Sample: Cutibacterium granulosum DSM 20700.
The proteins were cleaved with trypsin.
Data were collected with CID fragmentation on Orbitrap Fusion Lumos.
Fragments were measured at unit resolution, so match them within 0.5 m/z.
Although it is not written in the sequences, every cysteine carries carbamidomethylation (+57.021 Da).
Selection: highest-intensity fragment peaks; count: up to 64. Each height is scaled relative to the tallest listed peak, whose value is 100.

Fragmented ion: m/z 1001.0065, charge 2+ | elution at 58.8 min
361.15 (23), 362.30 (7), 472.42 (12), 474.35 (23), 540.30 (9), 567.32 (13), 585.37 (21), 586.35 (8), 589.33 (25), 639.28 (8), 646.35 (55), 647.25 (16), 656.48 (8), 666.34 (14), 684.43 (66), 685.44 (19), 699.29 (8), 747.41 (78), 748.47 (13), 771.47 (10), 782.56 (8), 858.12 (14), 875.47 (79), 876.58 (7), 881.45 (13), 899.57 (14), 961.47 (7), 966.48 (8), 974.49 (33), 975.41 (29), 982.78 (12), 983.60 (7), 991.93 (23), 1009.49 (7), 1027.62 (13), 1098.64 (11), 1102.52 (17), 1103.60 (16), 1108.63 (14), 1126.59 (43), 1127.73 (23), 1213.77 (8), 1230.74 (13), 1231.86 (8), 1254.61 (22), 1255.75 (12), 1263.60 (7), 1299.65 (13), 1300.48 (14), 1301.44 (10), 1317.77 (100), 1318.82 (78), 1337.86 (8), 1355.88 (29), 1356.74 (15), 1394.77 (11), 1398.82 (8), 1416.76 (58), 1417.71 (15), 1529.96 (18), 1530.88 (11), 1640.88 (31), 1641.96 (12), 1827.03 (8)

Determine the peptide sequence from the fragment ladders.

Precursor neutral mass is 1999.998 Da (m/z 1001.0065, charge state 2+).

y-ion ladder, read starting at the C-terminus, from H2O plus a proton (19.018):
y2 361.15: +342.13 = a gap, perhaps R + W
y3 474.35: +113.20 = L/I
y4 589.33: +114.98 = D
y5 646.35: +57.02 = G
y6 747.41: +101.06 = T
y7 875.47: +128.06 = K/Q
y8 974.49: +99.02 = V
y9 1102.52: +128.03 = K/Q
y10 1230.74: +128.22 = K/Q
y11 1317.77: +87.03 = S
y12 1416.76: +98.99 = V
y13 1529.96: +113.20 = L/I
Gap between the last y ion and the whole peptide (MH+): 471.05 = a gap of unknown composition

Take a proton (1.007) as the start and read the b series from the N-terminus:
b 472.42: +471.41 = a gap of unknown composition
b 585.37: +112.95 = L/I
b 684.43: +99.06 = V
b 771.47: +87.04 = S
b 899.57: +128.10 = K/Q
b 1027.62: +128.05 = K/Q
b 1126.59: +98.97 = V
b 1254.61: +128.02 = K/Q
b 1640.88: +386.27 = a gap of unknown composition
b 1827.03: +186.15 = W
Subtract the last b ion from the whole peptide (MH+, less water): 155.97 = R

These singly charged ions give only part of the sequence: [471.41 Da]LVS(K/Q)(K/Q)V(K/Q)TGDLWR. Each L may be isoleucine.

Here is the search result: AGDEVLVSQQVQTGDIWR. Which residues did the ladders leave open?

471.41: AGDEV, 471.197 by calculation
Peptide mass: 1999.996 Da (calculated).

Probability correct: 99%
Peaks accounted for:
361.15	y2+
362.30	y2+ M+1
472.42	b5+
474.35	y3+
567.32	b6-H2O+
585.37	b6+
586.35	b6+ M+1
589.33	y4+
646.35	y5+
647.25	y5+ M+1
656.48	a7+
666.34	b7-H2O+
684.43	b7+
685.44	b7+ M+1
747.41	y6+
748.47	y6+ M+1
771.47	b8+
875.47	y7+
876.58	y7+ M+1
881.45	b9-H2O+
899.57	b9+
974.49	y8+
991.93	precursor-H2O++
1009.49	b10-H2O+
1027.62	b10+
1098.64	a11+
1102.52	y9+
1108.63	b11-H2O+
1126.59	b11+
1127.73	b11+ M+1
1213.77	y10-NH3+
1230.74	y10+
1231.86	y10+ M+1
1254.61	b12+
1255.75	b12+ M+1
1299.65	y11-H2O+
1317.77	y11+
1318.82	y11+ M+1
1394.77	b14-H2O+
1398.82	y12-H2O+
1416.76	y12+
1417.71	y12+ M+1
1529.96	y13+
1530.88	y13+ M+1
1640.88	b16+
1641.96	b16+ M+1
1827.03	b17+